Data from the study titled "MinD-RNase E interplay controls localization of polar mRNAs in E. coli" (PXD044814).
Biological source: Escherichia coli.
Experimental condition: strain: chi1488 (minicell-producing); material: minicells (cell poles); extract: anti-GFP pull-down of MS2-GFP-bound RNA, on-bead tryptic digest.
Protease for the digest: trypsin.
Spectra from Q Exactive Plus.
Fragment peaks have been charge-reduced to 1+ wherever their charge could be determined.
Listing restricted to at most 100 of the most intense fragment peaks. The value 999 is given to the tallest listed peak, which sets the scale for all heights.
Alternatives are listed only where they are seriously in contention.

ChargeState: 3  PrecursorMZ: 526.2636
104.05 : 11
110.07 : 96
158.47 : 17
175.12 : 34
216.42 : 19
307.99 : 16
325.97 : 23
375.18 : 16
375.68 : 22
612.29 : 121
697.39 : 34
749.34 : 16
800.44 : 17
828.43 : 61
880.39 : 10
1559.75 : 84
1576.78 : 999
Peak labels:
| m/z | ion |
|---|---|
| 104.05 | M immonium |
| 110.07 | H immonium |
| 175.12 | y1 |
| 375.18 | y7^2 |
| 612.29 | y6 |
| 697.39 | b6 |
| 749.34 | y7 |
| 800.44 | a7 |
| 828.43 | b7 |
| 880.39 | y8 |
| 1576.78 | p |
Assignment: VRIEAQMHGGGHER
Conf.: highly likely, 90%
Monoisotopic mass: 1575.7688 Da; Intensity explained: 89%; Bonds covered: 4 of 13; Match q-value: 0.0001; Observed mass: 1575.769 Da